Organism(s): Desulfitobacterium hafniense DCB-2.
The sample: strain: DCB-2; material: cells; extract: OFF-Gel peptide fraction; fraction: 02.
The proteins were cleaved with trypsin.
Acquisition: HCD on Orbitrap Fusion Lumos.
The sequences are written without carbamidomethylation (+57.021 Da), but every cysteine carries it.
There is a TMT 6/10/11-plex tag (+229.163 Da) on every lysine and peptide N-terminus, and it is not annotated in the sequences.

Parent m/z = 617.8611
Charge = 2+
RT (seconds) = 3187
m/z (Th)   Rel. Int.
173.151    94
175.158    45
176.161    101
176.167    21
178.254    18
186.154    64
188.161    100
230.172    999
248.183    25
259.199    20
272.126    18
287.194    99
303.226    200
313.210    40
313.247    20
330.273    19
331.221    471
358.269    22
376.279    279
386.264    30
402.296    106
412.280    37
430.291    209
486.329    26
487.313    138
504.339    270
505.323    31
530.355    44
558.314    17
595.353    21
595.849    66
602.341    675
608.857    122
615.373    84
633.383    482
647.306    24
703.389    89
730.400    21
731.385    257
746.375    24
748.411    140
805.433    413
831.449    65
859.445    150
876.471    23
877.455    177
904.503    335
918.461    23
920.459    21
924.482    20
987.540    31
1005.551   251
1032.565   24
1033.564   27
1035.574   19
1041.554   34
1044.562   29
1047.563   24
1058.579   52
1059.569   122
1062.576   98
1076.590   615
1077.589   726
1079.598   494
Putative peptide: TVGDEQK
Match probability: 0.99
Alternative assignments: none
Modified residues: only the fixed ones
Elemental formula: C47[13C]8H93N11[15N]2O18
Precursor mass error: +8.6 ppm
Share of listed intensity explained: 60%
Bonds covered: 6 of 6
Residues the ladder does not order: none
Ions assigned: cleaved tag at 230.172; b4 at 602.341; y3 at 633.383; b1 at 331.221; y5 at 805.433; y6 at 904.503; y1 at 376.279; y2 at 504.339; b5 at 731.385; b2 at 430.291; a1 at 303.226; b6 at 859.445; y4 at 748.411; b3 at 487.313; precursor-H2O^2 at 608.857; a2 at 402.296; a5 at 703.389; y3-H2O at 615.373; a6 at 831.449; b2-H2O at 412.280; y2-H2O at 486.329; y1-H2O at 358.269; y4-H2O at 730.400; internal VGD at 272.126